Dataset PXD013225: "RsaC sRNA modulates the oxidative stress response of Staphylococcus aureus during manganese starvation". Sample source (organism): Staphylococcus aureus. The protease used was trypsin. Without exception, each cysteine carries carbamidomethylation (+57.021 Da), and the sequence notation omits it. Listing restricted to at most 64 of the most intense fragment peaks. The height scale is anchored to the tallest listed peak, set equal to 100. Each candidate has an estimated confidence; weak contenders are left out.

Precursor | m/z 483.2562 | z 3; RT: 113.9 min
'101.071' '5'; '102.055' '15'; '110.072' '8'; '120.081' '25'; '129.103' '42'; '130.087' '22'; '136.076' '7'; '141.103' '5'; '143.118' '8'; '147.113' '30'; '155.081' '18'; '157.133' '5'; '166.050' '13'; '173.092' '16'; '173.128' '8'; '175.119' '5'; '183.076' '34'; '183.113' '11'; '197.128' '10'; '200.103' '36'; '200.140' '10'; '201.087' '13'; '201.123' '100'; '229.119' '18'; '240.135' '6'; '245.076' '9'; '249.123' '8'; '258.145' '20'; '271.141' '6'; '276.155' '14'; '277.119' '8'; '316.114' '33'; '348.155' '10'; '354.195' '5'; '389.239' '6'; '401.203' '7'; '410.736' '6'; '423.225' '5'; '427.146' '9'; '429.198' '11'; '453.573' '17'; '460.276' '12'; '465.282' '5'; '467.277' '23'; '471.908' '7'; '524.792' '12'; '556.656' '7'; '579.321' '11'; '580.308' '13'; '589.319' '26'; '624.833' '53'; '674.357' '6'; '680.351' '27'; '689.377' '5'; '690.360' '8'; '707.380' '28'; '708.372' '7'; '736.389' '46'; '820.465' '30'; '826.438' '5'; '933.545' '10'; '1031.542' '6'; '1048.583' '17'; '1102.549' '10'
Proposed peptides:
1. AQAEDLIQRFEK [secure]
PTMs: none; Formula: C63H102N18O21; Calculated mass: 1446.7467 Da; Matched intensity: 74%; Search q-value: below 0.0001; Neutral mass: 1446.747 Da; Order not fixed by the main ion series: A1-Q2
Peak labels: immonium Q 101.07, immonium E 102.06, immonium F 120.08, y1-H2O 129.10, y1-NH3 130.09, y1 147.11, int(AE-CO) 173.09, b2-NH3 183.08, b2 200.10, int(AE) 201.09, int(DL-CO) 201.12, int(DL) 229.12, int(ED) 245.08, int(FE-CO) 249.12, y2-H2O 258.15, b3 271.14, y2 276.16, int(FE) 277.12, int(AED) 316.11, y5^2 354.20, y6^2 410.74, y3 423.23, int(AEDL) 429.20, y7^2 467.28, y8^2 524.79, y4 579.32, y9-H2O^2 580.31, y9^2 589.32, y10^2 624.83, y11-NH3^2 680.35, y5-H2O 689.38, y5-NH3 690.36, y5 707.38, y6 820.47, y7 933.55, y8-NH3 1031.54, y8 1048.58